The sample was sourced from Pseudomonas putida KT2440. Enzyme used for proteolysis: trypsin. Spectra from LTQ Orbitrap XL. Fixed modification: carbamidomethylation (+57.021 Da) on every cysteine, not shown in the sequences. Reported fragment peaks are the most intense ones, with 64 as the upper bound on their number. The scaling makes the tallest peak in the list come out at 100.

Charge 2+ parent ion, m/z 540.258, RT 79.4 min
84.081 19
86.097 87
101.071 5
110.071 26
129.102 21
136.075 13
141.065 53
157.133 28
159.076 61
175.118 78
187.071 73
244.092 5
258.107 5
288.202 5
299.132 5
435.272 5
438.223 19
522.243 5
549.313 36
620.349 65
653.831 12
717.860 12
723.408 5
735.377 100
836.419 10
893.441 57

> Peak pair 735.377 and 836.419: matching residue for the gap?
The peaks are 101.042 apart, matching threonine (T) with residue mass 101.048.

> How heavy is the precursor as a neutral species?
1078.501 Da, from (m/z − 1.00728) × 2.

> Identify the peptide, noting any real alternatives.
ADGTDANFIR [high]

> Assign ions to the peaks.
{"immonium L/I": 86.10, "a2": 159.08, "y1": 175.12, "b2": 187.07, "b3": 244.09, "y2": 288.20, "y3": 435.27, "y8-H2O++": 438.22, "y4": 549.31, "y5": 620.35, "y6": 735.38, "y7": 836.42, "y8": 893.44}

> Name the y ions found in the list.
y1, y2, y3, y4, y5, y6, y7 and y8.

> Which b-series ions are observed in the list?
b2 and b3.